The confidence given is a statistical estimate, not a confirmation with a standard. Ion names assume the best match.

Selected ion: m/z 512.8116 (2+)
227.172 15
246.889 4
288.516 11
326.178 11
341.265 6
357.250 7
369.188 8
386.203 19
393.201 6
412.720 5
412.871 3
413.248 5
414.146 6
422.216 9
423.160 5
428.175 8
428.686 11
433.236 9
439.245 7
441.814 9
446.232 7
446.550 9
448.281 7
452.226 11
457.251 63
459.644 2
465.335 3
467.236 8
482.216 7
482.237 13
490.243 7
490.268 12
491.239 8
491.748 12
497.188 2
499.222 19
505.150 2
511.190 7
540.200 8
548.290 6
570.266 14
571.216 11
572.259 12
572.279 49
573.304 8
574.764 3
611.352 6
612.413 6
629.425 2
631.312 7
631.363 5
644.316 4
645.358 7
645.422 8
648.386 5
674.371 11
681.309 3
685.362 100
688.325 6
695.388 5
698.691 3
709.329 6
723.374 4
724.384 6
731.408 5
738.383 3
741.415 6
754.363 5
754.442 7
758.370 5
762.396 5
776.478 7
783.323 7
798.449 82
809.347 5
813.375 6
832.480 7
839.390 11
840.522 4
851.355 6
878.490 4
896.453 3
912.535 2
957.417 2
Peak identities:
m/z 227.172: b2
m/z 369.188: y4-NH3
m/z 457.251: y5
m/z 572.279: y6
m/z 685.362: y7
m/z 798.449: y8
Peptide: ILILDAPGGR
P(correct): 0.90
Mods: none; Chemical formula: C46H81N13O13; Calculated monoisotopic mass: 1023.6077 Da; Mass error: +0.9 ppm; Intensity explained: 37%; Protein: Aspartyl protease (CCNA_03098, A0A0H3CDY0); Residues whose order the peaks leave open: A6-R10

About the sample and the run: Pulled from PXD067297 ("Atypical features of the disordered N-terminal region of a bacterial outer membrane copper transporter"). Species of origin: Caulobacter vibrioides NA1000. Sample details: strain: NA1000; medium: PYE. For digestion, trypsin was used. Run on timsTOF Pro.